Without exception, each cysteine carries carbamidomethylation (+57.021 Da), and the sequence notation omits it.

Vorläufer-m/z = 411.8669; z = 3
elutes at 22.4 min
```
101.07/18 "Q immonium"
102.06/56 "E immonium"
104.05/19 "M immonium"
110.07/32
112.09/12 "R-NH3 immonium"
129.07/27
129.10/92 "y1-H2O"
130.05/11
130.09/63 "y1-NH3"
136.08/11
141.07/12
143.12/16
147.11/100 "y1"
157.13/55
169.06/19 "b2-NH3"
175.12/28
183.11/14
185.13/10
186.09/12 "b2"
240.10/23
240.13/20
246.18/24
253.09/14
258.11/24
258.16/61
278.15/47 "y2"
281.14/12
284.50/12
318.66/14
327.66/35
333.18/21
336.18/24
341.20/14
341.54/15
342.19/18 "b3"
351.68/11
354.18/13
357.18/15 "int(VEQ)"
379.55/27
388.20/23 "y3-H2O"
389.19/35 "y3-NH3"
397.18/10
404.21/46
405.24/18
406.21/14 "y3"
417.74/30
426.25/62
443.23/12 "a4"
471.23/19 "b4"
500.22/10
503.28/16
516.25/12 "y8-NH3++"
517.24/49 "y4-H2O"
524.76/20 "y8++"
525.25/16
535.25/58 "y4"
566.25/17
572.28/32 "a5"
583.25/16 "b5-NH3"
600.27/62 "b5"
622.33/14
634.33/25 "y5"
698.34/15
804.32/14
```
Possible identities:
- GQREEVEQMK - 99%
PTMs: none; Monoisotopic mass: 1232.5819 Da; Intensity explained: 50%; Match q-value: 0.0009; From protein: Hsp70-binding protein 1 (HSPBP1, Q9NZL4); Location: 85-94; Precursor neutral mass: 1232.579 Da; Order taken from the database: G1-Q2

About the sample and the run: Species: Homo sapiens. Conditions of this sample: strain: VCaP; material: prostate cancer cell line. Digestion: trypsin. MS instrument: Q Exactive Plus | fragmentation: HCD.